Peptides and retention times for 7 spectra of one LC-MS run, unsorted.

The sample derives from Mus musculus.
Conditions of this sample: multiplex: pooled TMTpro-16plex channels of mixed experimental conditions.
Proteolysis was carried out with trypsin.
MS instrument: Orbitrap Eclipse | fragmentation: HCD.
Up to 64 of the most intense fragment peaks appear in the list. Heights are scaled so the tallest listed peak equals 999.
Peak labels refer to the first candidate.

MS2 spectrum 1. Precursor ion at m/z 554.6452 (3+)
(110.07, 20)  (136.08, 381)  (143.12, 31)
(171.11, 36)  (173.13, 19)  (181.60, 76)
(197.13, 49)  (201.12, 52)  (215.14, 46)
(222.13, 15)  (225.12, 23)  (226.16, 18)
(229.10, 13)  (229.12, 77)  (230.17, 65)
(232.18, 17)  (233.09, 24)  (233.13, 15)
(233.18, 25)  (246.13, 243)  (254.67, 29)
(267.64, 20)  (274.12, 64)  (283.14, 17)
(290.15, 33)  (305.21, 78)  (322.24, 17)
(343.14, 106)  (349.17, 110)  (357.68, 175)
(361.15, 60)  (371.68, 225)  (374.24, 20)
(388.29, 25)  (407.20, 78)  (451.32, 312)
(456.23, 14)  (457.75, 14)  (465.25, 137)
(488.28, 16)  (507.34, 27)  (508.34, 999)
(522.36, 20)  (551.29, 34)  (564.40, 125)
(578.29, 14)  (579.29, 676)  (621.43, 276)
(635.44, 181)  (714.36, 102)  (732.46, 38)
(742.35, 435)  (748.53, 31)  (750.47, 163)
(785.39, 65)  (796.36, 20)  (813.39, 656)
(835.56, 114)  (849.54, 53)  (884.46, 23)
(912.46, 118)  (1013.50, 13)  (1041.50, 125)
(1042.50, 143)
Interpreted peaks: y1 +K[+304.2071] (451.32); y1++ (226.16); y2 +G (508.34); y2++ (254.67); y3 +L (621.43); y4 +E (750.47); y5 +V (849.54); b1 +[+304.2071]-C[+57.0215] (465.25); b2 +N (579.29); b3 +Y (742.35); b4 +A (813.39); b5 +V (912.46); b6 +E (1041.50); y4-H2O (732.46); b4-NH3 (796.36); a2 (551.29); a3 (714.36); a4 (785.39); a5 (884.46); a6 (1013.50); int. AV-CO (143.12); int. AV (171.11); int. VE-CO (201.12); int. VE (229.12); imm(Y) (136.08); intact tag (305.21); b6 isotope (1042.50)
Hits:
1. [+304.2071]-C[+57.0215]NYAVELGK[+304.2071] (99%)
Elution time: 21.3 minutes

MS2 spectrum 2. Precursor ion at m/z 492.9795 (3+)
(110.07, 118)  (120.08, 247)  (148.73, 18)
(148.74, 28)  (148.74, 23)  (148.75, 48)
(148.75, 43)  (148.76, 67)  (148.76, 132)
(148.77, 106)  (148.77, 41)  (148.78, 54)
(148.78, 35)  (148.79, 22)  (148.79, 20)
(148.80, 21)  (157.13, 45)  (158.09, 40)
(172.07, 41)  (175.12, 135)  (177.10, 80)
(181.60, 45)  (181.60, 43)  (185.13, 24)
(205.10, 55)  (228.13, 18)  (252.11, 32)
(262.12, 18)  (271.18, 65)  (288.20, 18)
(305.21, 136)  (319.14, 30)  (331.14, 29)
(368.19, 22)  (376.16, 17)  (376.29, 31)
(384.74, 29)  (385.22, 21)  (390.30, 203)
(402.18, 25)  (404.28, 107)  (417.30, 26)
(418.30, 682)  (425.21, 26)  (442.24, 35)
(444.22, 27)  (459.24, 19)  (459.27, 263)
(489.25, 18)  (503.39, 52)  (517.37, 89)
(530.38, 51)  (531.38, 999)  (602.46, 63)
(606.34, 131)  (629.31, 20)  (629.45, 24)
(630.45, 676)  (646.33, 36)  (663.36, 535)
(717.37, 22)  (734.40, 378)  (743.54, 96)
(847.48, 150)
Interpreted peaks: y1 +R (175.12); y2 +L (288.20); y4 +GN (459.27); y5 +F (606.34); y6 +G (663.36); y7 +A (734.40); y8 +L (847.48); b1 +[+304.2071]-I (418.30); b2 +L (531.38); b3 +V (630.45); b4 +L (743.54); y1-NH3 (158.09); y2-NH3 (271.18); y3-NH3 (385.22); y4-NH3 (442.24); y6-NH3 (646.33); y7-NH3 (717.37); a1 (390.30); a2 (503.39); a3 (602.46); int. LA-CO (157.13); int. GN (172.07); int. GF-CO (177.10); int. LA (185.13); int. GF (205.10); int. NL (228.13); int. GFG (262.12); int. FGN (319.14); int. GFGN (376.16); imm(F) (120.08); intact tag (305.21)
Hits:
1. [+304.2071]-ILVLAGFGNLR (99%)
Elution time: 76.1 minutes

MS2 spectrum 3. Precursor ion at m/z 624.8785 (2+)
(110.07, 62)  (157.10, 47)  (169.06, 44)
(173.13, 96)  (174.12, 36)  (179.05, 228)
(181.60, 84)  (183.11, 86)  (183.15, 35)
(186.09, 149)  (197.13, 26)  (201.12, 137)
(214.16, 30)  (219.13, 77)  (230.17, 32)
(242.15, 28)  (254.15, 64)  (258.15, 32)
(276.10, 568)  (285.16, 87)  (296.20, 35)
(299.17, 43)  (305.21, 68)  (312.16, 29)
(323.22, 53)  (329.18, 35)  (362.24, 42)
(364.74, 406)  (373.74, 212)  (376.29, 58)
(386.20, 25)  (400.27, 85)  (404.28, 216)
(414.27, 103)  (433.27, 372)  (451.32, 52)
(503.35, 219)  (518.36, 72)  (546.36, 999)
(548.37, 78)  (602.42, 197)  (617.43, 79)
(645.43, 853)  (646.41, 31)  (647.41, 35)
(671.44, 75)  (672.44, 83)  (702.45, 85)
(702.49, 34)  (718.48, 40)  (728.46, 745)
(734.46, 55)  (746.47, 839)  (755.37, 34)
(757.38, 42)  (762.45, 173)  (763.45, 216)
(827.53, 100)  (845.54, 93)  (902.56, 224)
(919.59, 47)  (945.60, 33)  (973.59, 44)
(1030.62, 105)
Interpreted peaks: y2 +LS (219.13); b1 +[+304.2071]-G (362.24); b2 +A (433.27); b3 +L (546.36); b4 +V (645.43); b5 +T (746.47); b6 +V (845.54); b7 +G (902.56); b8 +Q (1030.62); y2-H2O (201.12); y3-H2O (329.18); y4-H2O (386.20); b5-H2O (728.46); b6-H2O (827.53); a3 (518.36); a4 (617.43); a5 (718.48); int. VG (157.10); int. GQ (186.09); int. QL-CO (214.16); int. QL (242.15); int. TVG (258.15); int. VGQ (285.16); int. GQL (299.17); intact tag (305.21)
Hits:
1. [+304.2071]-GALVTVGQLS (99%)
Elution time: 37.7 minutes

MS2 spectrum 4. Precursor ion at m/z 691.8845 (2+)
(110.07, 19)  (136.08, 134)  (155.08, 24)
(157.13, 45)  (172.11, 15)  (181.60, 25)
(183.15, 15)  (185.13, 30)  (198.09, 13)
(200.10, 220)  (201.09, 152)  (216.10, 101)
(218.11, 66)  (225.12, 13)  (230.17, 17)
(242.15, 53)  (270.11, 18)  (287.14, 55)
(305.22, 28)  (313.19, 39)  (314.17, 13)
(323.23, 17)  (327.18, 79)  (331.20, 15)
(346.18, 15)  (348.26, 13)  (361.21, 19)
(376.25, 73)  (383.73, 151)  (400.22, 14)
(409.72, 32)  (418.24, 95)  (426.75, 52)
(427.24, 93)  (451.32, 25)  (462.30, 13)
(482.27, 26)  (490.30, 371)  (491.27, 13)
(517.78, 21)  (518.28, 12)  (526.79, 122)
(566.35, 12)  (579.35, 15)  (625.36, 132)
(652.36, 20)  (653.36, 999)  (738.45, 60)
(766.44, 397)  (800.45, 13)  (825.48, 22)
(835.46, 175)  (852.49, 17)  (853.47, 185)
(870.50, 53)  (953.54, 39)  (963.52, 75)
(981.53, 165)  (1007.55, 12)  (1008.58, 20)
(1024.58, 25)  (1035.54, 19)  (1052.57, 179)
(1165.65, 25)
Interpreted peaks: y2 +QA (218.11); y3 +L (331.20); b1 +[+304.2071]-A (376.25); b2 +N (490.30); b3 +Y (653.36); b4 +L (766.44); b5 +S (853.47); b6 +Q (981.53); b7 +A (1052.57); b8 +L (1165.65); y2-H2O (200.10); y2-NH3 (201.09); y3-H2O (313.19); y3-NH3 (314.17); b5-H2O (835.46); b6-H2O (963.52); b7-NH3 (1035.54); a1 (348.26); a2 (462.30); a3 (625.36); a4 (738.45); a5 (825.48); a6 (953.54); a7 (1024.58); int. AL-CO (157.13); int. AL (185.13); int. SQ-H2O (198.09); int. SQ (216.10); int. LQ (242.15); int. SQA (287.14); int. LSQA (400.22); imm(Y) (136.08); intact tag (305.22)
Hits:
1. [+304.2071]-ANYLSQALQA (99%)
Elution time: 40.7 minutes

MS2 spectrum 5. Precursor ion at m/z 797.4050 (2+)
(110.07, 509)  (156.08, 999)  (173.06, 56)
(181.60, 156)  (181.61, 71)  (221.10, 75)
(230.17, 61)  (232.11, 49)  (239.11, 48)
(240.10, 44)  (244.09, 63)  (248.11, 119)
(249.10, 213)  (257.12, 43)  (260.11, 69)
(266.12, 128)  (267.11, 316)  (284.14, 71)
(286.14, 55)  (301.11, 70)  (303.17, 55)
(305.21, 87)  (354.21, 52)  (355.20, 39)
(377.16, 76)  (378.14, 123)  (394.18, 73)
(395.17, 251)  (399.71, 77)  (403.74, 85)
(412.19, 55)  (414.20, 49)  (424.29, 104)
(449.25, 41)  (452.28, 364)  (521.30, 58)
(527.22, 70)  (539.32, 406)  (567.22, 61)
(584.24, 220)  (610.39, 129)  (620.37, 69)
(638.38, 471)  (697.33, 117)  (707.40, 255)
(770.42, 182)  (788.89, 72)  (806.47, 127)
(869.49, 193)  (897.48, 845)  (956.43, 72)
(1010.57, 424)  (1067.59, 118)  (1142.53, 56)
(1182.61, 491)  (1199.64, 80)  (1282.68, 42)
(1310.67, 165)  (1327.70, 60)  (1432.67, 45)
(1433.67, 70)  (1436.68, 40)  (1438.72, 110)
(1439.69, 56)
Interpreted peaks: y1 +H (156.08); y2 +Q (284.14); y3 +Q (412.19); y4 +D (527.22); y5 +G (584.24); y6 +L (697.33); y8 +C[+57.0215]V (956.43); y10 +SV (1142.53); b1 +[+304.2071]-F (452.28); b2 +S (539.32); b3 +V (638.38); b5 +C[+57.0215]V (897.48); b6 +L (1010.57); b7 +G (1067.59); b8 +D (1182.61); b9 +Q (1310.67); b10 +Q (1438.72); y2-H2O (266.12); y2-NH3 (267.11); y3-H2O (394.18); y3-NH3 (395.17); y5-NH3 (567.22); b2-H2O (521.30); b3-H2O (620.37); a1 (424.29); a3 (610.39); a5 (869.49); a9 (1282.68); parent-NH3++ (788.89); int. GD (173.06); int. VC[+57.0215]-CO (232.11); int. DQ (244.09); int. QQ (257.12); int. VC[+57.0215] (260.11); int. LGD (286.14); int. GDQ (301.11); int. LGDQ (414.20); imm(H) (110.07); intact tag (305.21)
Hits:
1. [+304.2071]-FSVC[+57.0215]VLGDQQH (99%)
Elution time: 33.2 minutes

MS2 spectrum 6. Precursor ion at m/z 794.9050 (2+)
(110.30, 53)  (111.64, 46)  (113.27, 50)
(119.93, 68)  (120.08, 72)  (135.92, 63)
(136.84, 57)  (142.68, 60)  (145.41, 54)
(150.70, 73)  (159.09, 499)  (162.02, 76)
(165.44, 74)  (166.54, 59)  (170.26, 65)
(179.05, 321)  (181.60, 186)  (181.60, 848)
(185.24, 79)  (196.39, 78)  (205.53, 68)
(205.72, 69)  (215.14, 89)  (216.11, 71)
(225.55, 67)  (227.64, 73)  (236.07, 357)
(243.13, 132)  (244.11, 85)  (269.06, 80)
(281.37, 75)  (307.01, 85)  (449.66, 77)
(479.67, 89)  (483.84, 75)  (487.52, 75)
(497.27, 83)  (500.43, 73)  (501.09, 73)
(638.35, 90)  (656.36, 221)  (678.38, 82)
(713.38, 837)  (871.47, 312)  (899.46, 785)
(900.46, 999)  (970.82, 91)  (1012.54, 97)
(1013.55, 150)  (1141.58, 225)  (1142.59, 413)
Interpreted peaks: y1 +C[+57.0215] (179.05); y2 +G (236.07); b3 +[+304.2071]-TSY (656.36); b4 +G (713.38); b5 +W (899.46); b6 +I (1012.54); b7 +E (1141.58); b3-H2O (638.35); a5 (871.47); imm(W) (159.09)
Hits:
1. [+304.2071]-TSYGWIEIVGC[+57.0215] (99%)
Elution time: 62.6 minutes

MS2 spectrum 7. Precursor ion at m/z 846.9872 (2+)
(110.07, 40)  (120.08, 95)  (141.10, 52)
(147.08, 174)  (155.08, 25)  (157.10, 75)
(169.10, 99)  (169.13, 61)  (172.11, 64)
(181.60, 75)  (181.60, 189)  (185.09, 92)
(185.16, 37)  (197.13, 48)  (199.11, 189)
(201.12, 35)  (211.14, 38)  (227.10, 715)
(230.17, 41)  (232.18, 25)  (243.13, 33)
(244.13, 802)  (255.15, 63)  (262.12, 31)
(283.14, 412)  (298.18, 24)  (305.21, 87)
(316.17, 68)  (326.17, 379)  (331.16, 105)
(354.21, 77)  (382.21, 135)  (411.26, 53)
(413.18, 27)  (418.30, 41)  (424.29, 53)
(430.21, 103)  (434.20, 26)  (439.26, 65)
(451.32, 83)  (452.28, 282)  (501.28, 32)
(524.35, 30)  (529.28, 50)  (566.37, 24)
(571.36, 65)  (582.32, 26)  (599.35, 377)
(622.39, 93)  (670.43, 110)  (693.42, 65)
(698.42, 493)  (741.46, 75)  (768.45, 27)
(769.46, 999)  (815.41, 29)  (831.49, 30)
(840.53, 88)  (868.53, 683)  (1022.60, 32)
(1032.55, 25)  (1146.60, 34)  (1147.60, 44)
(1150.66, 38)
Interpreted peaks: y1 +Q (147.08); y2 +P (244.13); y3 +S (331.16); b1 +[+304.2071]-F (452.28); b2 +F (599.35); b3 +V (698.42); b4 +A (769.46); b5 +V (868.53); b7 +PG (1022.60); b8 +Q (1150.66); y2-NH3 (227.10); a1 (424.29); a2 (571.36); a3 (670.43); a4 (741.46); a5 (840.53); int. PG (155.08); int. SP-CO (157.10); int. VP-CO (169.13); int. SP (185.09); int. VP (197.13); int. IS (201.12); int. PGQ (283.14); int. ISP (298.18); int. VPGQ (382.21); int. PGQVIS (582.32); imm(F) (120.08); intact tag (305.21)
Hits:
1. [+304.2071]-FFVAVPGQVISPQ (99%)
Elution time: 70.7 minutes